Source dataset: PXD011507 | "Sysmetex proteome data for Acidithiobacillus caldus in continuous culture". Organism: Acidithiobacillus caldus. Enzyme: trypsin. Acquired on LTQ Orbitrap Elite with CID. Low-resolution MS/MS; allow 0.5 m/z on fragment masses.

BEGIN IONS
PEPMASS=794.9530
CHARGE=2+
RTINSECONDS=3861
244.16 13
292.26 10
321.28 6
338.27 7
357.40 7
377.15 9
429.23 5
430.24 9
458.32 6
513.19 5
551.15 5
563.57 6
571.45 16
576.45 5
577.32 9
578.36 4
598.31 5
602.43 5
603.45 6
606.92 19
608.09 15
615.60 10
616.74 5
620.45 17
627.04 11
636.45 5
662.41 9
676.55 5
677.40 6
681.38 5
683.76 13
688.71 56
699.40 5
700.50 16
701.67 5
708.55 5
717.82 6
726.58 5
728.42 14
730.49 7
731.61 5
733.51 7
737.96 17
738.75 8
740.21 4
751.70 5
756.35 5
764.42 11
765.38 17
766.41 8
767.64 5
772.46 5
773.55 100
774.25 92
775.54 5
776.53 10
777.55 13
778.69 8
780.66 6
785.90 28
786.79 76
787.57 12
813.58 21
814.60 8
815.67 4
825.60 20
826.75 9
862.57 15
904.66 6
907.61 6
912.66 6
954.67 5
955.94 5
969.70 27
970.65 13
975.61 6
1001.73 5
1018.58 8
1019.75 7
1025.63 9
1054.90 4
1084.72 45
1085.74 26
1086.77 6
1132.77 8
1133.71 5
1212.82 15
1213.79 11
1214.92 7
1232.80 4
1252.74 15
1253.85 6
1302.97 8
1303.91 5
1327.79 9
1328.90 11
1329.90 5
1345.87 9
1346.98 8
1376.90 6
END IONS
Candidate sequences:
1. [+43.0058]-AVYKDGVLELTLPK, 80%
Fragment assignments:
m/z 244.16: y2
m/z 357.40: y3
m/z 458.32: y4
m/z 571.45: y5
m/z 700.50: y6
m/z 813.58: y7
m/z 912.66: y8
m/z 969.70: y9
m/z 1084.72: y10
m/z 1212.82: y11
m/z 606.92: y11^2+
m/z 688.71: y12^2+
m/z 737.96: y13^2+
m/z 377.15: b3
m/z 620.45: b5
m/z 677.40: b6
m/z 776.53: b7
m/z 1018.58: b9
m/z 1232.80: b11
m/z 1345.87: b12
m/z 602.43: b5-H2O
m/z 603.45: b5-NH3
m/z 1327.79: b12-H2O
m/z 785.90: prec-H2O^2+
m/z 701.67: y6 13C
m/z 814.60: y7 13C
m/z 970.65: y9 13C
m/z 1085.74: y10 13C
m/z 1213.79: y11 13C
m/z 1346.98: b12 13C